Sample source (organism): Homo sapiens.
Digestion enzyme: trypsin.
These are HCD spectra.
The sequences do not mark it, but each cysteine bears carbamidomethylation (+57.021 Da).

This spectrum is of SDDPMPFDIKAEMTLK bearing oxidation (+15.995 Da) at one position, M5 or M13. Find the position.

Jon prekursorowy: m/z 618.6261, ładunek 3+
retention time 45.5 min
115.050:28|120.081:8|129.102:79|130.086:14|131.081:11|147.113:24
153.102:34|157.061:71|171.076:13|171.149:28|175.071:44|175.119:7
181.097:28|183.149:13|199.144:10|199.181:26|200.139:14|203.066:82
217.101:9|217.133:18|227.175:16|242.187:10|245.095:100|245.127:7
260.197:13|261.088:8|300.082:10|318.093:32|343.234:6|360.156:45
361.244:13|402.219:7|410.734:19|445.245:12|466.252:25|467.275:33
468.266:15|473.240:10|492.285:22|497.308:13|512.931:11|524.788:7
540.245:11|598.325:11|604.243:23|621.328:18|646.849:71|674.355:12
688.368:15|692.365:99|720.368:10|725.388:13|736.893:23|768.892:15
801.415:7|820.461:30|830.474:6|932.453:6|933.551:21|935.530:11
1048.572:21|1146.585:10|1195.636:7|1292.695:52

Compatible with y11(2+) at 646.849, y6 at 692.365 and y11 at 1292.695: M5. Not compatible: M13. M5 is the modified position, so the peptide reads SDDPM(ox)PFDIKAEMTLK.

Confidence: very high, 99%
What each peak is:
imm(F) 120.081
y1-18 129.102
y1-17 130.086
y1 147.113
a2 175.071
internal KA 200.139
b2 203.066
internal PM(ox)-28 217.101
internal PF-28 217.133
y2-18 242.187
internal PM(ox) 245.095
internal PF 245.127
y2 260.197
b3-18 300.082
b3 318.093
y3-18 343.234
internal PFD 360.156
y3 361.244
y7-17(2+) 402.219
y7(2+) 410.734
y8(2+) 467.275
internal PFDI 473.240
y4 492.285
y13(3+) 512.931
y9(2+) 524.788
y10(2+) 598.325
internal PM(ox)PFD 604.243
y5 621.328
y11(2+) 646.849
y6-18 674.355
y12-64(2+) 688.368
y6 692.365
y12(2+) 720.368
y13-64(2+) 736.893
y13(2+) 768.892
y7 820.461
y8 933.551
y9 1048.572
y10 1195.636
y11 1292.695